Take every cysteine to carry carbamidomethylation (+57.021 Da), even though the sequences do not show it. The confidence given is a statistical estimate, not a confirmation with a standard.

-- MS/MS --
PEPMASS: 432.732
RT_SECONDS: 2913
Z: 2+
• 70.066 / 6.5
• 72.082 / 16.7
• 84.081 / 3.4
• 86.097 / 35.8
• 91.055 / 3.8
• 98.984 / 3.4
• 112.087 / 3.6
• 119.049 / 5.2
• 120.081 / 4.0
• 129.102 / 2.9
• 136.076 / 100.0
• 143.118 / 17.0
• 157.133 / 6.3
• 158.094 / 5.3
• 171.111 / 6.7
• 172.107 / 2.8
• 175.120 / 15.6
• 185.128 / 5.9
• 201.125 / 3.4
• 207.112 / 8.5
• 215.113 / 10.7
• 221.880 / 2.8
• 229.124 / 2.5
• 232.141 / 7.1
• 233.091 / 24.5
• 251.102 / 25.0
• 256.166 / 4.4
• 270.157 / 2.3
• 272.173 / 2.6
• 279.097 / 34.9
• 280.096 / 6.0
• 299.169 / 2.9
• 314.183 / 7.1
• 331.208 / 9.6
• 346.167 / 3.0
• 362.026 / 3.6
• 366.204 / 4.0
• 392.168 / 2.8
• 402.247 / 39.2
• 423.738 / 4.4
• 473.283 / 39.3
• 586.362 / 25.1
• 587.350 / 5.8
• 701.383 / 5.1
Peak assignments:
- immonium V, 72.082
- immonium L/I, 86.097
- immonium R-NH3, 112.087
- immonium Y, 136.076
- int(AV-CO), 143.118
- int(LA-CO), 157.133
- y1-NH3, 158.094
- int(AV), 171.111
- y1, 175.120
- int(LA), 185.128
- y2-NH3, 215.113
- y2, 232.141
- a2, 251.102
- int(LAA), 256.166
- b2, 279.097
- int(AAVG), 299.169
- y3-NH3, 314.183
- y3, 331.208
- y4, 402.247
- y5, 473.283
- y6, 586.362
- y7, 701.383
What it could be:
1. YDLAAVGR - 99%
Mods: none
Molecular formula: C38H61N11O12
Calculated monoisotopic mass: 863.4501 Da
Intensity explained: 80%
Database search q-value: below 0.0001
Species: Streptococcus pneumoniae
Observed mass: 863.449 Da
Order not fixed by the main ion series: none

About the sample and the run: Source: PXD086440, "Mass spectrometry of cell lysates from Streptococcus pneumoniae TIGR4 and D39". The study's record names Streptococcus pneumoniae TIGR4 and Streptococcus pneumoniae D39. Recorded for this sample: strain: D39; genotype: wild type; material: cell lysate; extract: size-exclusion fractions 4-5, >10 kDa, SDS-PAGE band. Digest: trypsin. The measurements were made on Q Exactive HF.